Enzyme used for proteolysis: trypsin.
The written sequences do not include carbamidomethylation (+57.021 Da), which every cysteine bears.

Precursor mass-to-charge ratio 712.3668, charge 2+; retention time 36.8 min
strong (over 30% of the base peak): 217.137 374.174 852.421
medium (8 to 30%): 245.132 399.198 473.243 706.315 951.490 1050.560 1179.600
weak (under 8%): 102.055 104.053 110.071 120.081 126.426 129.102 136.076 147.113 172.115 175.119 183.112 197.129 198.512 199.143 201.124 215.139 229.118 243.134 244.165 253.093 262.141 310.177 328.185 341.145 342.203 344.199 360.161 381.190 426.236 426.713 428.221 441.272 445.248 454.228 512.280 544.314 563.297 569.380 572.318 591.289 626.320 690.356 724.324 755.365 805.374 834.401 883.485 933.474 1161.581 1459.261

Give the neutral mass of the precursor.
Take the m/z, subtract 1.00728, multiply what remains by 2, and you get 1422.719 Da.

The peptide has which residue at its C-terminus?
Residue: lysine (K).

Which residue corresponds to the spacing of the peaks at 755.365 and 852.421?
Here the gap is 97.056, a match for proline (P) with its residue mass of 97.053.

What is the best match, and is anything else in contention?
MLEVVPENIHDK
ID confidence: 0.99
Next best: none

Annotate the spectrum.
102.055 is immonium E | 104.053 is immonium M | 110.071 is immonium H | 129.102 is y1-H2O | 147.113 is y1 | 197.129 is internal-VP | 199.143 is internal-VV | 201.124 is internal-EV-CO | 215.139 is internal-LE-CO | 217.137 is a2 | 229.118 is internal-EV | 243.134 is internal-LE | 245.132 is b2 | 253.093 is internal-HD | 262.141 is y2 | 310.177 is internal-EVV-H2O | 328.185 is internal-EVV | 341.145 is internal-PEN | 342.203 is internal-LEV | 374.174 is b3 | 381.190 is y3-H2O | 399.198 is y3 | 426.713 is y7^2 | 441.272 is internal-LEVV | 445.248 is a4 | 454.228 is internal-PENI | 473.243 is b4 | 512.280 is y4 | 544.314 is a5 | 572.318 is b5 | 591.289 is internal-PENIH | 626.320 is y5 | 706.315 is internal-PENIHD | 755.365 is y6 | 834.401 is y7-H2O | 852.421 is y7 | 933.474 is y8-H2O | 951.490 is y8 | 1050.560 is y9 | 1161.581 is y10-H2O | 1179.600 is y10

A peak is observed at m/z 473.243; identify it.
It is b4 at m/z 473.243: the first 4 residues (MLEV), charge 1+.

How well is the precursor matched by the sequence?
Against the calculated m/z of 712.3661, the error is +0.9 ppm.

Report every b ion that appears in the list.
b2, b3, b4 and b5.

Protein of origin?
Fructose-1,6-bisphosphatase (SMACR_03433, A0A8S8ZIH3), residues 319 to 330.